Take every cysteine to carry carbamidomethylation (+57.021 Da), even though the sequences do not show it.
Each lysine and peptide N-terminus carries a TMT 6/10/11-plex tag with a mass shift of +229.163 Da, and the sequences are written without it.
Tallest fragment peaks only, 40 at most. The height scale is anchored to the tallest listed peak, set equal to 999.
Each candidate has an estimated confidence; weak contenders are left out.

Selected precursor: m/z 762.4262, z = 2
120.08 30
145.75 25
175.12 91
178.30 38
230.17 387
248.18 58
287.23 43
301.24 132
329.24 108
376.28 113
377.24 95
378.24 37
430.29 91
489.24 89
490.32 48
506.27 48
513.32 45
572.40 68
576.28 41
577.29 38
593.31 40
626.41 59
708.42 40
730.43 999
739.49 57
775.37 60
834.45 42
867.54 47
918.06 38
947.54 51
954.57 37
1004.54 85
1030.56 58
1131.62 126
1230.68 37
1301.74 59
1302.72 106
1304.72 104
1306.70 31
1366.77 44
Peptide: VTM[Oxidation]ILQSPSFR
Chance of being right: 99%
PTMs: oxidation on M3; Calculated mass: 1522.8380 Da; Precursor mass error: -0.1 ppm; Precursor neutral mass: 1522.838 Da
Peak assignments: 120.08 = immonium F; 175.12 = y(1); 230.17 = tag ion; 301.24 = a(1); 329.24 = b(1); 430.29 = b(2); 489.24 = y(4)-NH3; 506.27 = y(4); 513.32 = b(3)-CH4SO; 576.28 = y(5)-NH3; 593.31 = y(5); 626.41 = b(4)-CH4SO; 730.43 = precursor-CH4SO^2; 834.45 = y(7); 947.54 = y(8); 1131.62 = y(10)-CH4SO

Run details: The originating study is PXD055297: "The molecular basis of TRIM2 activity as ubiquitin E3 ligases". Organisms in this study: Homo sapiens and Mus musculus. Conditions of this sample: method: TMT isobaric labelling, high pH reversed-phase fractionation, nanoLC-MS/MS DDA; fraction: fraction 7. The digestion used trypsin. Method used for fragmentation: HCD.